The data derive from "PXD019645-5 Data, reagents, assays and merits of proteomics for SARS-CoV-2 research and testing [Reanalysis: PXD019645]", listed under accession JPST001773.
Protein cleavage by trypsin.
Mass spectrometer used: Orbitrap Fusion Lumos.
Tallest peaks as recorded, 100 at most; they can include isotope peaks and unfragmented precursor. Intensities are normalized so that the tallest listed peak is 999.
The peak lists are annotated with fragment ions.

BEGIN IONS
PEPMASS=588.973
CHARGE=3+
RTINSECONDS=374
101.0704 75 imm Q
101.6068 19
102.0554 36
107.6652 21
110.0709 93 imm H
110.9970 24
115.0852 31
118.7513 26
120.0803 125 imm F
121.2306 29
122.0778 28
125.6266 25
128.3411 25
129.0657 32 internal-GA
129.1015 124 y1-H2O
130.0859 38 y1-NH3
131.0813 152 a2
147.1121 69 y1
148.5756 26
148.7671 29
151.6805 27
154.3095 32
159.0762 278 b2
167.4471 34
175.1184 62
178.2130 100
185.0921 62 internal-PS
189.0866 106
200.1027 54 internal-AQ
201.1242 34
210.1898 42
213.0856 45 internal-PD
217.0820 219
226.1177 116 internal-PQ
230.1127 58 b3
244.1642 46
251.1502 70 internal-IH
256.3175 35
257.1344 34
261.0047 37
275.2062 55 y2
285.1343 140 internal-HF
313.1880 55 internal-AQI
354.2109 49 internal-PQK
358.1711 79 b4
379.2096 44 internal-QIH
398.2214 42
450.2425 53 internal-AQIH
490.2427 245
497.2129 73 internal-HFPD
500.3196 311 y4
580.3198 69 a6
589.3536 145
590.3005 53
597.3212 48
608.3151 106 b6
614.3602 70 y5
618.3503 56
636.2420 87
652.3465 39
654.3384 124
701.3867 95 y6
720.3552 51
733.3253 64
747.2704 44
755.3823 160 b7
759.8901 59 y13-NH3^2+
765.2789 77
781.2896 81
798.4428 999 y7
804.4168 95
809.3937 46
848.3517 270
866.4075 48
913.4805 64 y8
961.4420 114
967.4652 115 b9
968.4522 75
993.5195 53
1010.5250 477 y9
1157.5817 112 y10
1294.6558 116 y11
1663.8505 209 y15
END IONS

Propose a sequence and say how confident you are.
- TGAQIHFPDPSNPQKK (prob. 0.99)